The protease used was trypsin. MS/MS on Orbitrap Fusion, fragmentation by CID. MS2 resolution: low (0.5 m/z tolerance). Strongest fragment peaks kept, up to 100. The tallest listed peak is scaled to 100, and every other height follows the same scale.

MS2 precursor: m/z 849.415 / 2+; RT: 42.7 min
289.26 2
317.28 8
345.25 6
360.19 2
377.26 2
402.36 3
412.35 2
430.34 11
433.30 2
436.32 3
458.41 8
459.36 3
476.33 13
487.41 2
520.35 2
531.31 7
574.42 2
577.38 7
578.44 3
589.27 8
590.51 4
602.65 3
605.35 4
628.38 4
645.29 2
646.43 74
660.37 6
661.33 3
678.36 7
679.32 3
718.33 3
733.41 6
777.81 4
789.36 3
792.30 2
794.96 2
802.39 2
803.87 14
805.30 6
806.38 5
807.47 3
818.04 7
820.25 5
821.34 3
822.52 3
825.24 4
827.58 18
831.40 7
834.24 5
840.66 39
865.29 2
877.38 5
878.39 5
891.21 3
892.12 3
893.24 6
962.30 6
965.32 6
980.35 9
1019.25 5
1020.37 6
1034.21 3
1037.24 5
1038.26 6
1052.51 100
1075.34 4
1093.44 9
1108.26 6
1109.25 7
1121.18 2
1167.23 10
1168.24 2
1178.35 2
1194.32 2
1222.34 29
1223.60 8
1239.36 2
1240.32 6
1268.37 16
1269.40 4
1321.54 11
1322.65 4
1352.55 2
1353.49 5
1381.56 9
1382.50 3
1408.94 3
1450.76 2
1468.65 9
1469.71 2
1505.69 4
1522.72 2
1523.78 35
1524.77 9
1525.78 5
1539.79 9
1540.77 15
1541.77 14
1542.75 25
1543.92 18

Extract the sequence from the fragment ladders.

The 2+ precursor at m/z 849.415 corresponds to a neutral mass of 1696.815 Da.

y-ion ladder, read starting at the C-terminus, from H2O plus a proton (19.018):
y 377.26: +358.24 = a gap, not read here
y 476.33: +99.07 = V
y 605.35: +129.02 = E
y 718.33: +112.98 = L/I
y 805.30: +86.97 = S
y 965.32: +160.02 = C(+57.02)
y 1052.51: +87.19 = S
y 1167.23: +114.72 = D
y 1268.37: +101.14 = T
y 1381.56: +113.19 = L/I
MH+ minus the last y ion: 316.26 = S with the terminal +229.16

b series from the N-terminal end, starting value H+ (1.007):
b1 317.28: +316.27 = S with the terminal +229.16
b2 430.34: +113.06 = L/I
b3 531.31: +100.97 = T
b4 646.43: +115.12 = D
b5 733.41: +86.98 = S
b6 893.24: +159.83 = C(+57.02)
b7 980.35: +87.11 = S
b8 1093.44: +113.09 = L/I
b9 1222.34: +128.90 = E
b10 1321.54: +99.20 = V
b12 1523.78: +202.24 = a gap that could be A + M, or D + S, or T + T
MH+ minus water minus the last b ion: 156.03 = R

What the steps support is (tmt)-SLTDSC(cam)SLEV[gap 202.24]R; they leave the rest open. L = Leu or Ile.

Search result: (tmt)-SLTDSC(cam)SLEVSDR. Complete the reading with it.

202.24: SD, 202.059 by calculation
Whole peptide: calculated 1696.814 Da, measured 1696.815.

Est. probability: 99%
Marked peaks:
377.26: y3 +SDR
476.33: y4 +V
605.35: y5 +E
718.33: y6 +L
805.30: y7 +S
965.32: y8 +C(cam)
1052.51: y9 +S
1167.23: y10 +D
1268.37: y11 +T
1381.56: y12 +L
317.28: b1 +(tmt)-S
430.34: b2 +L
531.31: b3 +T
646.43: b4 +D
733.41: b5 +S
893.24: b6 +C(cam)
980.35: b7 +S
1093.44: b8 +L
1222.34: b9 +E
1321.54: b10 +V
1523.78: b12 +SD
628.38: b4-H2O
962.30: b7-H2O
1505.69: b12-H2O
289.26: a1
402.36: a2
840.66: precursor-H2O 2+
1168.24: y10 isotope
1269.40: y11 isotope
1322.65: b10 isotope
1382.50: y12 isotope
1524.77: b12 isotope